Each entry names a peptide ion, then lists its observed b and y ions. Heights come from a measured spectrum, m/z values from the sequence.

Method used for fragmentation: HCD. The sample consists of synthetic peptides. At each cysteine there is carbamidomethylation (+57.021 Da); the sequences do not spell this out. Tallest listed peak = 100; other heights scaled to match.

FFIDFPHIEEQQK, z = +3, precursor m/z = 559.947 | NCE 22
(295.144; 19.0) "b2"
(408.228; 1.0) "b3"
(456.233; 2.0) "y7^2"
(504.759; 7.0) "y8^2"
(578.293; 9.0) "y9^2"
(635.807; 23.0) "y10^2"
(661.315; 1.0) "y5"
(692.349; 100.0) "y11^2"
(765.883; 20.0) "y12^2"
(1008.511; 2.0) "y8"

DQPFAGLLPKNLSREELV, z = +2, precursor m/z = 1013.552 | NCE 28
(244.093; 13.3) "b2"
(559.251; 6.7) "b5"
(729.357; 13.3) "b7"
(842.441; 20.0) "b8"
(892.009; 100.0) "y16^2"
(898.471; 13.3) "b16^2"
(955.013; 20.0) "b17^2"
(956.039; 33.3) "y17^2"
(1184.663; 53.3) "y10"
(1297.747; 13.3) "y11"

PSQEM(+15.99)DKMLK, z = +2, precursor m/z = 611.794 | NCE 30
(147.113; 76.0) "y1"
(185.092; 34.0) "b2"
(260.197; 34.0) "y2"
(313.151; 13.0) "b3"
(442.193; 29.0) "b4"
(482.199; 16.0) "b8^2"
(519.332; 34.0) "y4"
(519.752; 43.0) "y8^2"
(563.268; 100.0) "y9^2"
(704.256; 12.0) "b6"
(781.395; 28.0) "y6"
(910.437; 55.0) "y7"
(963.391; 10.0) "b8"
(1038.496; 12.0) "y8"
(1076.475; 27.0) "b9"
(1125.528; 60.0) "y9"

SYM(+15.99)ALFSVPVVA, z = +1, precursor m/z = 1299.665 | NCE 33
(189.123; 7.0) "y2"
(251.103; 2.0) "b2"
(288.192; 2.0) "y3"
(385.245; 37.0) "y4"
(398.138; 41.0) "b3"
(469.175; 100.0) "b4"
(484.313; 7.0) "y5"
(582.259; 63.0) "b5"
(729.328; 18.0) "b6"
(816.360; 11.0) "b7"
(915.428; 3.0) "b8"

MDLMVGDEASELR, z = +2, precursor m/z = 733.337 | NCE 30
(175.119; 5.0) "y1"
(247.075; 33.0) "b2"
(288.203; 7.0) "y2"
(360.159; 74.0) "b3"
(417.246; 2.0) "y3"
(488.241; 2.0) "y9^2"
(491.199; 11.0) "b4"
(504.278; 5.0) "y4"
(575.315; 9.0) "y5"
(590.268; 3.0) "b5"
(704.357; 14.0) "y6"
(819.384; 10.0) "y7"
(876.406; 100.0) "y8"
(975.474; 59.0) "y9"
(1106.515; 22.0) "y10"
(1219.599; 4.0) "y11"
(1334.626; 2.0) "y12"

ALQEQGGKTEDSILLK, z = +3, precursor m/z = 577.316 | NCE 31
(147.113; 28.8) "y1"
(185.128; 42.4) "b2"
(260.197; 27.3) "y2"
(313.187; 12.1) "b3"
(373.281; 12.1) "y3"
(442.230; 4.5) "b4"
(486.365; 3.0) "y4"
(552.319; 4.5) "y10^2"
(573.397; 16.7) "y5"
(580.830; 33.3) "y11^2"
(644.859; 27.3) "y12^2"
(688.424; 10.6) "y6"
(709.380; 65.1) "y13^2"
(773.410; 100.0) "y14^2"
(812.426; 3.0) "b8"
(817.467; 9.1) "y7"
(829.952; 15.1) "y15^2"
(918.514; 22.7) "y8"
(1103.631; 3.0) "y10"
(1160.652; 9.1) "y11"
(1288.711; 4.5) "y12"

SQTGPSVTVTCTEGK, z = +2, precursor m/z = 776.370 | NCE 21
(204.134; 7.1) "y2"
(216.098; 57.1) "b2"
(317.146; 21.4) "b3"
(374.167; 21.4) "b4"
(589.790; 14.3) "y11^2"
(594.255; 7.1) "y5"
(618.300; 14.3) "y12^2"
(657.320; 21.4) "b7"
(668.824; 100.0) "y13^2"
(695.303; 35.7) "y6"
(758.368; 14.3) "b8"
(794.371; 14.3) "y7"
(857.436; 7.1) "b9"
(895.419; 71.4) "y8"
(994.487; 7.1) "y9"
(1178.572; 42.8) "y11"
(1235.594; 42.8) "y12"
(1336.641; 42.8) "y13"

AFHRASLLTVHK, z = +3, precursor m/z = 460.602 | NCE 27
(147.113; 15.0) "y1"
(192.124; 3.0) "y3^2"
(219.113; 10.0) "b2"
(242.648; 3.0) "y4^2"
(256.640; 5.0) "b4^2"
(284.172; 15.0) "y2"
(292.159; 4.0) "b5^2"
(299.190; 6.0) "y5^2"
(335.675; 16.0) "b6^2"
(356.172; 3.0) "b3"
(383.240; 2.0) "y3"
(392.217; 15.0) "b7^2"
(434.766; 5.0) "y8^2"
(448.759; 10.0) "b8^2"
(484.288; 22.0) "y4"
(499.283; 11.0) "b9^2"
(512.817; 12.0) "y9^2"
(581.346; 100.0) "y10^2"
(597.372; 15.0) "y5"
(617.346; 6.0) "b11^2"
(654.880; 16.0) "y11^2"
(670.342; 7.0) "b6"
(710.456; 3.0) "y6"
(783.426; 15.0) "b7"
(797.488; 3.0) "y7"
(868.525; 1.0) "y8"
(896.510; 3.0) "b8"
(997.558; 3.0) "b9"
(1096.626; 10.0) "b10"

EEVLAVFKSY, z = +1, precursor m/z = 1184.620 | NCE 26
(259.092; 5.0) "b2"
(358.161; 17.0) "b3"
(397.208; 26.0) "y3"
(471.245; 16.0) "b4"
(542.282; 90.0) "b5"
(544.277; 68.0) "y4"
(641.350; 100.0) "b6"
(643.345; 29.0) "y5"
(714.382; 25.0) "y6"
(788.419; 49.0) "b7"
(827.466; 15.0) "y7"
(916.514; 20.0) "b8"
(926.535; 11.0) "y8"
(1003.546; 82.0) "b9"
(1055.577; 3.0) "y9"